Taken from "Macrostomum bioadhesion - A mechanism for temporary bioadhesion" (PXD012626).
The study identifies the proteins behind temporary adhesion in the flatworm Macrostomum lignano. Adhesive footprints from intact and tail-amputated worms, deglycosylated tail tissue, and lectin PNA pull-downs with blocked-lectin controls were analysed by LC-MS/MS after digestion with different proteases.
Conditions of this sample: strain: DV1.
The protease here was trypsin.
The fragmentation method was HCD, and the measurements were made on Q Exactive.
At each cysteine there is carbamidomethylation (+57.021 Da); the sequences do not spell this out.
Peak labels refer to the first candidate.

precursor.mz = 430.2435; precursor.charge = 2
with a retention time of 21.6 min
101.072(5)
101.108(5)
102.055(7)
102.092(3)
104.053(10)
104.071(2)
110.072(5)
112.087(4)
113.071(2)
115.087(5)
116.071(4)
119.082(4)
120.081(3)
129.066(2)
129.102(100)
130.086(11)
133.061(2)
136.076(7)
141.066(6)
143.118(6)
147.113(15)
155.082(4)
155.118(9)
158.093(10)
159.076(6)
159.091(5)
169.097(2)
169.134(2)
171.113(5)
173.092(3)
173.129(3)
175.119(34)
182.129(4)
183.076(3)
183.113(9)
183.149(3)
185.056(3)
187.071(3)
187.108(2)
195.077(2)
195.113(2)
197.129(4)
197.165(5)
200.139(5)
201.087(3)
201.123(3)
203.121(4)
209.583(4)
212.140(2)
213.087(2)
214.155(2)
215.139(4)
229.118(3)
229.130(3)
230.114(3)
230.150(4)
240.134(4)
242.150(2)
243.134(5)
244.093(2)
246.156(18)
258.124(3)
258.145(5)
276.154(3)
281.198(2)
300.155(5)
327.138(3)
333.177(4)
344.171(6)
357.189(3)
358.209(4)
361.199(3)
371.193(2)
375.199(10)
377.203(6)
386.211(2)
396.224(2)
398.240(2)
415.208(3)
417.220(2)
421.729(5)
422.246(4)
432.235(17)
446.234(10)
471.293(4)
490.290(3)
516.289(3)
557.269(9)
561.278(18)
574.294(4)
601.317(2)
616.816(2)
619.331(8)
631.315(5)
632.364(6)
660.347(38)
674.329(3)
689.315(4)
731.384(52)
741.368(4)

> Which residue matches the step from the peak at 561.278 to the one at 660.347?
Difference 99.069, in line with valine (V) (residue mass 99.068).

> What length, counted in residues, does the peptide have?
7 residues long.

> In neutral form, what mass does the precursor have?
It is 858.472 Da, since (m/z − 1.00728) × 2 gives that value.

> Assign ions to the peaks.
ion	m/z
y6	731.384
y5	660.347
y1	175.119
y4	561.278
y3	432.235
y1-NH3	158.093
b2-NH3	183.113
imm E	102.055
y2-NH3	344.171
imm W	159.091
a1	101.108
b2	200.139
parent-NH3 2+	421.729
int AVE	300.155
imm R-NH3	112.087
b2-H2O	182.129
y3-NH3	415.208
y6-H2O 2+	357.189
y2	361.199
int AVEA	371.193
b3-H2O	281.198

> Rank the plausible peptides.
- KAVEAWR (prob. 0.99)

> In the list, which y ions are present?
y1, y2, y3, y4, y5 and y6.

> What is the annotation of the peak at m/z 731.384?
m/z: 731.384 | Ion: y6 | Description: the last 6 residues (AVEAWR), charge 1+

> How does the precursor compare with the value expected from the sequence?
The m/z calculates to 430.2429, so the error is +1.5 ppm.